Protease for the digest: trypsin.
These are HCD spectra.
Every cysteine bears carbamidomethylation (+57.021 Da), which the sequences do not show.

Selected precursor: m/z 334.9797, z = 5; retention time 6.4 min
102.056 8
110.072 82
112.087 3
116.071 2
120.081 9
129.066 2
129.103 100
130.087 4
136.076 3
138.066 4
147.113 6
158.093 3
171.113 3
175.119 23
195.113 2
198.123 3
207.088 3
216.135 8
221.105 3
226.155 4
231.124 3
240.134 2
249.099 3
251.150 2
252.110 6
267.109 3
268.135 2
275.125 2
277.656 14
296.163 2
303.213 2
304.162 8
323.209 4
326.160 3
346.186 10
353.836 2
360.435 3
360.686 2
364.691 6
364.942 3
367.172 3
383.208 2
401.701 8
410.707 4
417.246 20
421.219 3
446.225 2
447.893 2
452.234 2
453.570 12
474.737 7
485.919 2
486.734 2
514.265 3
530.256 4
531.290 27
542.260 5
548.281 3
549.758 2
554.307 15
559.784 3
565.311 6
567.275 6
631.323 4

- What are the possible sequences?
  SKPPKGQGAEHHLER (very strong, 99%)

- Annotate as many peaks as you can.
  102.056: imm(E), 110.072: imm(H), 112.087: imm(R-NH3), 129.066: int. GA, 158.093: y1-NH3, 175.119: y1, 195.113: int. PP, 198.123: b2-H2O, 216.135: b2, 226.155: int. KP, 231.124: y5^3, 249.099: int. EH-H2O, 251.150: int. HL, 267.109: int. EH, 275.125: int. HH, 277.656: y4^2, 296.163: b3-NH3, 304.162: y2, 323.209: int. KPP, 346.186: y5^2, 401.701: y6-H2O^2, 410.707: y6^2, 417.246: y3, 421.219: y11^3, 446.225: y7^2, 453.570: y12^3, 474.737: y8^2, 485.919: y13^3, 530.256: y9-NH3^2, 554.307: y4, 565.311: int. PPKGQG, 567.275: y10^2, 631.323: y11^2